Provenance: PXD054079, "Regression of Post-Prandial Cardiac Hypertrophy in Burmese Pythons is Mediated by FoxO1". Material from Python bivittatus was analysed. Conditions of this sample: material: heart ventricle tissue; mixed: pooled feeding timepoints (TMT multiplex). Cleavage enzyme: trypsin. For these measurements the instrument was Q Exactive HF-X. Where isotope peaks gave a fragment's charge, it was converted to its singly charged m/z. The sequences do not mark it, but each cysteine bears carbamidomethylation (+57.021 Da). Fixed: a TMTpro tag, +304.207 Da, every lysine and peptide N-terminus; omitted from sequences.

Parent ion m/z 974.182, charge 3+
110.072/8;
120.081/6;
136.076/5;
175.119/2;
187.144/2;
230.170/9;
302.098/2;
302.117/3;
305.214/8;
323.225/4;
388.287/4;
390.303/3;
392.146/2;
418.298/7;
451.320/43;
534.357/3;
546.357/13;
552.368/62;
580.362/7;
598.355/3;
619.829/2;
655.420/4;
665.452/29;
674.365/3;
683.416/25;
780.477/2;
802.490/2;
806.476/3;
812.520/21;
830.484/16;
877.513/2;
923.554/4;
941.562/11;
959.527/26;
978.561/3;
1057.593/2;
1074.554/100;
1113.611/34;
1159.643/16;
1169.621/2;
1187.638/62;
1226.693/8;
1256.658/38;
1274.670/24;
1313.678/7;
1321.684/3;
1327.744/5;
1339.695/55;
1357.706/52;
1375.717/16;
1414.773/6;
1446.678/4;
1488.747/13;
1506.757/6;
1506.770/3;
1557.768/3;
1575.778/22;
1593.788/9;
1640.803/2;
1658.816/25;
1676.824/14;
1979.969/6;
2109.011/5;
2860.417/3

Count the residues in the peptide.
20 amino acid residues.

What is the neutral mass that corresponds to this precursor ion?
The value is 2919.524 Da, the product of (m/z − 1.00728) and 3.

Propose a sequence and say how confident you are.
LQHFEDLSTMSTLGDEFITK (0.99)

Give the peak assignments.
y1 at 451.320; y2 at 552.368; y3 at 665.452; y4 at 812.520; y5 at 941.562; y7 at 1113.611; y8 at 1226.693; y9 at 1327.744; y10 at 1414.773; b1 at 418.298; b2 at 546.357; b3 at 683.416; b4 at 830.484; b5 at 959.527; b6 at 1074.554; b7 at 1187.638; b8 at 1274.670; b9 at 1375.717; b10 at 1506.757; b11 at 1593.788; b15 at 1979.969; b16 at 2109.011; y2-H2O at 534.357; y5-H2O at 923.554; b7-H2O at 1169.621; b8-H2O at 1256.658; b9-H2O at 1357.706; b10-H2O at 1488.747; b11-H2O at 1575.778; b12-H2O at 1676.824; a1 at 390.303; a3 at 655.420; a4 at 802.490; a7 at 1159.643; internal-GDE at 302.098; internal-FED at 392.146; H immonium at 110.072; F immonium at 120.081; cleaved tag at 305.214

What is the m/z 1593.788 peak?
m/z 1593.788 is due to b11, that is, the first 11 residues (LQHFEDLSTMS), charge 1+.

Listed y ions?
y1, y2, y3, y4, y5, y7, y8, y9 and y10.

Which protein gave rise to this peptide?
von Willebrand factor (VWF, A0A9F2R5I8), residues 1132 to 1151.